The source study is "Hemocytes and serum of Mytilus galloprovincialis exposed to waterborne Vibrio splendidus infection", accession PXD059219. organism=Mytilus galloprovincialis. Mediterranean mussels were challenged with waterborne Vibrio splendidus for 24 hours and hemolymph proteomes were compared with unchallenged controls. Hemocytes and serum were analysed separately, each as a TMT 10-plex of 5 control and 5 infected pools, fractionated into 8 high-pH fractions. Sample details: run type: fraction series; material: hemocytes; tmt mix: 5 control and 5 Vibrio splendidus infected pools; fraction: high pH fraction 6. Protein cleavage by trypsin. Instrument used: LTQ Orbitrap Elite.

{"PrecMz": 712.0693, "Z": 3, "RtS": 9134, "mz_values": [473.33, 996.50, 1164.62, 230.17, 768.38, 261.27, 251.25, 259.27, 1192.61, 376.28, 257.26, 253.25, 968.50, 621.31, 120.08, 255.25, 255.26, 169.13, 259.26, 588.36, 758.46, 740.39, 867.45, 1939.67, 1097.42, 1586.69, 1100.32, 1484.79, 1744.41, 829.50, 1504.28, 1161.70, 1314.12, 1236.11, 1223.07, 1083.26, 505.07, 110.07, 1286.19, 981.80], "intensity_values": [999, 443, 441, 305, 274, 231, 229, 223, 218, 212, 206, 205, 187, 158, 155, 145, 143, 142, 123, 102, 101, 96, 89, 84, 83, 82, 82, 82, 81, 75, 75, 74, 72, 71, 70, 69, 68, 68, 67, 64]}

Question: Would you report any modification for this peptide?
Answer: Yes, modified as follows: a TMT 6/10/11-plex tag on K17.

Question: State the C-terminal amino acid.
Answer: Lysine (K)

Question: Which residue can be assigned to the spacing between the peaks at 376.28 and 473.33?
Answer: Between the peaks lies a gap of 97.05, matching proline (P), for which the residue mass is 97.05.

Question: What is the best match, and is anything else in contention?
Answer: RFGPYFVEPVIAGLDPK[+229.1629]
How sure: 0.99
Lower-ranked matches: none found

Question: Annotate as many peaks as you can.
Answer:
y1	376.28
y2	473.33
y3	588.36
y5	758.46
y6	829.50
b5	621.31
b6	768.38
b7	867.45
b8	996.50
b10	1192.61
a6	740.39
a8	968.50
a10	1164.62
imm. F	120.08
tag ion	230.17

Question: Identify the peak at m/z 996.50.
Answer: m/z 996.50 is labelled b8, which refers to the first 8 residues (RFGPYFVE), charge 1+.

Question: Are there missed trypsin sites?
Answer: n = 1; after R1.

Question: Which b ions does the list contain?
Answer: b5, b6, b7, b8 and b10.

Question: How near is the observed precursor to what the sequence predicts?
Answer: Against the calculated m/z of 712.0681, the error is +1.6 ppm.